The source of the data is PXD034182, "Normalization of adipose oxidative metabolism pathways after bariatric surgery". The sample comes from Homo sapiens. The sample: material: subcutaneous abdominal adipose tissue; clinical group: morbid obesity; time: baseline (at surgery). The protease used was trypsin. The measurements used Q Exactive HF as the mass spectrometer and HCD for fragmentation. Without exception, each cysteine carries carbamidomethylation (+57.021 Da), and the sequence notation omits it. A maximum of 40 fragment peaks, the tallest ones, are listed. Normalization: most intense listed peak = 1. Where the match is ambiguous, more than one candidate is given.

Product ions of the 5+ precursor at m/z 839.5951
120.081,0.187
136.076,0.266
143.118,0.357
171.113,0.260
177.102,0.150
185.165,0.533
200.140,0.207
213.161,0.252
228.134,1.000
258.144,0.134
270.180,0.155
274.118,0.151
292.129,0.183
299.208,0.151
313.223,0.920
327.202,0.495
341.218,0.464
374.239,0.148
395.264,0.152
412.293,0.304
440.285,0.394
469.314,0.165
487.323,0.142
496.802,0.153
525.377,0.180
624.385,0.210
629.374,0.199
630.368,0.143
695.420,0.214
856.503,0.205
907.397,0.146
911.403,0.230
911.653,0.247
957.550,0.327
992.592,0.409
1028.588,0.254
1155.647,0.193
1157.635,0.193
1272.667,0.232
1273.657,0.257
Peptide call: LGGIVLPNDGQCHLENNM(ox)YTMSHYYDYPSIAHLVQK
Confidence: about even
Alternative assignments: LGGIVLPNDGQCHLENNMYTM(ox)SHYYDYPSIAHLVQK, about even
Protein match: Integrin beta-1 (ITGB1, P05556)
Species: Homo sapiens
Ion assignments, taking the likeliest candidate:
120.081,0.187 ?
136.076,0.266 immonium Y
143.118,0.357 a2
171.113,0.260 b2
177.102,0.150 ?
185.165,0.533 internal-IV-CO
200.140,0.207 a3
213.161,0.252 internal-IV
228.134,1.000 b3
258.144,0.134 y2-NH3
270.180,0.155 internal-GIV
274.118,0.151 ?
292.129,0.183 ?
299.208,0.151 ?
313.223,0.920 a4
327.202,0.495 internal-GGIV
341.218,0.464 b4
374.239,0.148 y3
395.264,0.152 ?
412.293,0.304 a5
440.285,0.394 b5
469.314,0.165 y4-H2O
487.323,0.142 y4
496.802,0.153 y9(2+)
525.377,0.180 ?
624.385,0.210 y5
629.374,0.199 ?
630.368,0.143 ?
695.420,0.214 y6
856.503,0.205 ?
907.397,0.146 y22(3+)
911.403,0.230 ?
911.653,0.247 ?
957.550,0.327 ?
992.592,0.409 y9
1028.588,0.254 ?
1155.647,0.193 y10
1157.635,0.193 ?
1272.667,0.232 ?
1273.657,0.257 ?